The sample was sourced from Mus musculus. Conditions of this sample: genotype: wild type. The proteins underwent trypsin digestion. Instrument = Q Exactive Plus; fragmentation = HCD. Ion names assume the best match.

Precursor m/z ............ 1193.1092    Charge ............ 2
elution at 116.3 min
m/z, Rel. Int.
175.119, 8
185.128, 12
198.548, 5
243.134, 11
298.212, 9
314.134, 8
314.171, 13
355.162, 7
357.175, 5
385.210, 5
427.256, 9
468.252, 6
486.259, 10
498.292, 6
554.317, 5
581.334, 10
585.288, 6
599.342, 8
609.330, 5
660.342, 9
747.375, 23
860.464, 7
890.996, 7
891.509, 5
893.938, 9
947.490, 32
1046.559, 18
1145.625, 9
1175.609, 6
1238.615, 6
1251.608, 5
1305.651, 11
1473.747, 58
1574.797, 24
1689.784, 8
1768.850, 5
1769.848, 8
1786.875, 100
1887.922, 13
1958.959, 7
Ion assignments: y1 at 175.119, y6 at 660.342, y7 at 747.375, y8 at 860.464, y9 at 947.490, y10 at 1046.559, y11 at 1145.625, y12 at 1305.651, y14 at 1473.747, y15 at 1574.797, y17 at 1786.875, y17++ at 893.938, y18 at 1887.922, y19 at 1958.959, b2 at 185.128, b3 at 298.212, b4 at 427.256, b5 at 498.292, b6 at 599.342, y17-H2O at 1768.850, y17-NH3 at 1769.848, b6-H2O at 581.334, int LE at 243.134, int TPD at 314.134, int LEA at 314.171
Best candidate: ALLEATPDTPAC[Carbamidomethyl]VVSLSGNQSVR, 99%
Modified residues: carbamidomethylation on C12
Calculated monoisotopic mass: 2384.2006 Da
Error: +1.4 ppm
Matched intensity: 83%
Bonds covered: 15 of 22
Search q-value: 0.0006
Protein: ATP-dependent 6-phosphofructokinase, liver type (Pfkl, P12382)
Species: Mus musculus
Precursor neutral mass: 2384.204 Da
Order not fixed by the main ion series: A1-L2, P7-D8, P10-A11, G18-V22